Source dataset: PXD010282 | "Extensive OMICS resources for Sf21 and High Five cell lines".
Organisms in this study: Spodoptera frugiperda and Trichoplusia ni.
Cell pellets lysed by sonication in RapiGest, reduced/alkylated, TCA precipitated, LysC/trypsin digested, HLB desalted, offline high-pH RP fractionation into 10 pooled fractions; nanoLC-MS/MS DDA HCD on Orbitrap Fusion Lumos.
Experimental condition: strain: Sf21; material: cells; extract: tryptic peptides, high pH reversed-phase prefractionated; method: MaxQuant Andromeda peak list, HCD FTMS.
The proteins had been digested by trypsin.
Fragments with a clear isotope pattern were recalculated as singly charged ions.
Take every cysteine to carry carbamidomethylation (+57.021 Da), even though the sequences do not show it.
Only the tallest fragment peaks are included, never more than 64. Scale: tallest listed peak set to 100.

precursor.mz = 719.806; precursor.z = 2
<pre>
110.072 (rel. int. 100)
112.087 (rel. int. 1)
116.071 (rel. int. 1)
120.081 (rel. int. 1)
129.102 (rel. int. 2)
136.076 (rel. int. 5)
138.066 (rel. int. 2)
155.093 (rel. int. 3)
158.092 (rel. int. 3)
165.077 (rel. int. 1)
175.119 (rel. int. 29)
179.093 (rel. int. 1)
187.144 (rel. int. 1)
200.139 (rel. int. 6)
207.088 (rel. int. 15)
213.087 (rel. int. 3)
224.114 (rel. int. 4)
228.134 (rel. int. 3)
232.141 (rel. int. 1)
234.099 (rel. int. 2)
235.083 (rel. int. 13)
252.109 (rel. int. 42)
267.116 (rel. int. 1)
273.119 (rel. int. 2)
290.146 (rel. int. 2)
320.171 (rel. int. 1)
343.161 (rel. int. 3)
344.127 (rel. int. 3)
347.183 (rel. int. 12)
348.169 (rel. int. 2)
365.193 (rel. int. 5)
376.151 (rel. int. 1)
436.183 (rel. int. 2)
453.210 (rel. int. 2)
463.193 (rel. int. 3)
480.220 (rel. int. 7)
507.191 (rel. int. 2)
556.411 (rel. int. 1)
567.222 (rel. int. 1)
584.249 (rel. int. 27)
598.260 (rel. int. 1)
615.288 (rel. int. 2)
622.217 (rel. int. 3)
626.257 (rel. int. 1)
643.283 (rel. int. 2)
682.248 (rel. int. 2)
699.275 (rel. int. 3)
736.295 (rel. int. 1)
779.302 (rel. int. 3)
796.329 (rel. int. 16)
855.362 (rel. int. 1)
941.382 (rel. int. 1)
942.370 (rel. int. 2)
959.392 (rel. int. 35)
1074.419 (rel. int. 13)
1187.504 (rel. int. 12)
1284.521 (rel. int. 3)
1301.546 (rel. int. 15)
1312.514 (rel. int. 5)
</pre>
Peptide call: HNIDYPDMYDR 99%
PTMs: none | Calculated monoisotopic mass: 1437.5983 Da | Matched intensity: 91% | Bonds covered: 10 of 10
Ion assignments:
- 110.072: imm H
- 252.109: b2
- 959.392: y7
- 175.119: y1
- 584.249: y4
- 796.329: y6
- 1301.546: y10
- 1074.419: y8
- 235.083: b2-NH3
- 347.183: b3-H2O
- 1187.504: y9
- 480.220: b4
- 200.139: NI-CO internal
- 136.076: imm Y
- 365.193: b3
- 224.114: a2
- 228.134: NI internal
- 463.193: b4-NH3
- 1284.521: y10-NH3
- 213.087: PD internal
- 699.275: y5
- 779.302: y6-NH3
- 343.161: NID internal
- 622.217: PDMYD internal
- 158.092: y1-NH3
- 344.127: PDM internal
- 273.119: y2-NH3
- 643.283: b5
- 942.370: y7-NH3
- 615.288: a5
- 348.169: b3-NH3
- 682.248: y5-NH3
- 453.210: y3
- 234.099: b2-H2O
- 436.183: y3-NH3
- 290.146: y2
- 507.191: YPDM internal
- 855.362: b7
- 112.087: imm R-NH3
- 376.151: DYP internal
- 567.222: y4-NH3
- 941.382: y7-H2O
- 626.257: b5-NH3